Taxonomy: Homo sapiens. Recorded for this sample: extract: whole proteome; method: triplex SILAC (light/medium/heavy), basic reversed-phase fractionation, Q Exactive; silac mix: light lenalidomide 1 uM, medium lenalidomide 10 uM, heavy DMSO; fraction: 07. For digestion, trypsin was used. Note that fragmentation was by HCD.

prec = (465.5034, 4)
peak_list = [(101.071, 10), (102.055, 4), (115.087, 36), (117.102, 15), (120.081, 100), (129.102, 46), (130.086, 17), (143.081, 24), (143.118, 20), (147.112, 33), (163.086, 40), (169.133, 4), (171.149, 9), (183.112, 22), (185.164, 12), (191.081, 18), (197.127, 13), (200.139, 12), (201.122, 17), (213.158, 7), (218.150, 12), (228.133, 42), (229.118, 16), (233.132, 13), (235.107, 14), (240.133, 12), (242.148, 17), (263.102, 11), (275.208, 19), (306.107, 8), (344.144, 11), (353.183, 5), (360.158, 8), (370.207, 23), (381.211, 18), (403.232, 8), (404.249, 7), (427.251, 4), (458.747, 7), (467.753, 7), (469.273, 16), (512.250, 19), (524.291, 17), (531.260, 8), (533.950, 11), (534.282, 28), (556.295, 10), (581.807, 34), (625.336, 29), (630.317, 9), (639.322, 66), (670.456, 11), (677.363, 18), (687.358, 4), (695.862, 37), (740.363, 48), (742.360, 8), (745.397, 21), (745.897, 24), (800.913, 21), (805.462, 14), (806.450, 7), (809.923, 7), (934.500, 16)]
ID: AAVQVLDDIEKC[+57.0215]LEKK
Reliability: 99%
Modifications: carbamidomethylation on C12; Molecular formula: C80H139N21O27S; Calculated mass: 1857.9870 Da; Precursor mass error: -1.3 ppm; Intensity explained: 48%; Backbone bonds with an ion: 13 of 15; Protein: Methylmalonyl-CoA mutase, mitochondrial (MMUT, P22033); Location: 731-746; Species: Homo sapiens; Order not fixed by the main ion series: C12-L13
Matched peaks:
m/z 147.112: y1
m/z 275.208: y2
m/z 404.249: y3
m/z 677.363: y5
m/z 805.462: y6
m/z 403.232: y6++
m/z 934.500: y7
m/z 467.753: y7++
m/z 524.291: y8++
m/z 581.807: y9++
m/z 639.322: y10++
m/z 695.862: y11++
m/z 745.397: y12++
m/z 143.081: b2
m/z 242.148: b3
m/z 370.207: b4
m/z 469.273: b5
m/z 129.102: y1-H2O
m/z 130.086: y1-NH3
m/z 458.747: y7-H2O++
m/z 630.317: y10-H2O++
m/z 800.913: y13-NH3++
m/z 353.183: b4-NH3
m/z 115.087: a2
m/z 344.144: int(LDD)
m/z 531.260: int(IEKC[+57.0215])
m/z 101.071: imm Q
m/z 102.055: imm E
m/z 745.897: y12++ 13C